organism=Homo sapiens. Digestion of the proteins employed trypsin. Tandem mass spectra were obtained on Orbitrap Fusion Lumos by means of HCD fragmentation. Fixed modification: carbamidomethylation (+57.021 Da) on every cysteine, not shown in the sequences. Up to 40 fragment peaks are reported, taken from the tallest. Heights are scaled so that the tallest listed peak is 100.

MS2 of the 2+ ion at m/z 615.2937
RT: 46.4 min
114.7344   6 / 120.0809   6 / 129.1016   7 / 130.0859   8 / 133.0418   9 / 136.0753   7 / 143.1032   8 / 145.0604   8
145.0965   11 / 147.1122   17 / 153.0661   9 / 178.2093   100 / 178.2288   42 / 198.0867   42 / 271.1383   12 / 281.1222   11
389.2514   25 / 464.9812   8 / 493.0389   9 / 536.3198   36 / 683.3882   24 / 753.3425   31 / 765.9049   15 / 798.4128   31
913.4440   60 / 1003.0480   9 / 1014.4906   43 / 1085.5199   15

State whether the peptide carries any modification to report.
Yes, this peptide has a diglycine remnant of ubiquitin on K9.

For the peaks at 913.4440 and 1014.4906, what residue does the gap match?
Gap of 101.0466 observed, consistent with residue mass 101.0477 for threonine (T).

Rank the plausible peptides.
GSATDDFFK(gg)K
Conf.: very high, 99%

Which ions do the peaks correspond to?
147.11 (y1 +K), 389.25 (y2 +K(gg)), 536.32 (y3 +F), 683.39 (y4 +F), 798.41 (y5 +D), 913.44 (y6 +D), 1014.49 (y7 +T), 1085.52 (y8 +A), 145.06 (b2 +GS), 129.10 (y1-H2O), 130.09 (y1-NH3), 198.09 (b3-H2O), 120.08 (imm F)